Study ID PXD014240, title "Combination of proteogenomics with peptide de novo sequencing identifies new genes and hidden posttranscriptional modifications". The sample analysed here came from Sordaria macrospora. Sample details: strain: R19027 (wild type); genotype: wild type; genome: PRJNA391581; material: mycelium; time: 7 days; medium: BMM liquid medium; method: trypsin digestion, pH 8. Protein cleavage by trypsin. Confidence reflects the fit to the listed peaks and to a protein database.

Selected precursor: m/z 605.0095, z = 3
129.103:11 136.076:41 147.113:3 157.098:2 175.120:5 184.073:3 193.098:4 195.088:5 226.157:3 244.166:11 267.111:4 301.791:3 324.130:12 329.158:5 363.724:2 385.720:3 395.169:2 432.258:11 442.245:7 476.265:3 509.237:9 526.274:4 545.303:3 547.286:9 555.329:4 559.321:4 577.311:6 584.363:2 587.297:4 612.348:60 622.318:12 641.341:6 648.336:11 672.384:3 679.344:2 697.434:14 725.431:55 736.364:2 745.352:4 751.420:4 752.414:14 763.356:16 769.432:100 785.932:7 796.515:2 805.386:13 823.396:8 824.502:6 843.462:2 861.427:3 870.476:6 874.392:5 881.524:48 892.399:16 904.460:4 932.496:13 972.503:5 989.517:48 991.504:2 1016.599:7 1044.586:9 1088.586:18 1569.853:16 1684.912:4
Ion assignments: 147.113 = y1 +K | 244.166 = y2 +P | 672.384 = y6 | 769.432 = y7 +P | 932.496 = y8 +Y | 989.517 = y9 +G | 1088.586 = y10 +V | 329.158 = b3 +RGD | 442.245 = b4 +I | 555.329 = b5 +I | 612.348 = b6 +G | 725.431 = b7 +I | 824.502 = b8 +V | 881.524 = b9 +G | 1044.586 = b10 +Y | 1569.853 = b15 | 129.103 = y1-H2O | 226.157 = y2-H2O | 751.420 = y7-H2O | 752.414 = y7-NH3 | 432.258 = b9-H2O++ | 697.434 = a7 | 157.098 = int VG | 526.274 = int PGRTN | 136.076 = immonium Y
Plausible peptides:
1) RGDIIGIVGYPGRTNPK - 99%
Elemental formula: C80H133N25O23
Theoretical neutral mass: 1812.0006 Da
Share of listed intensity explained: 70%
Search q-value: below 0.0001
Taxon: Sordaria macrospora
Measured neutral mass: 1812.007 Da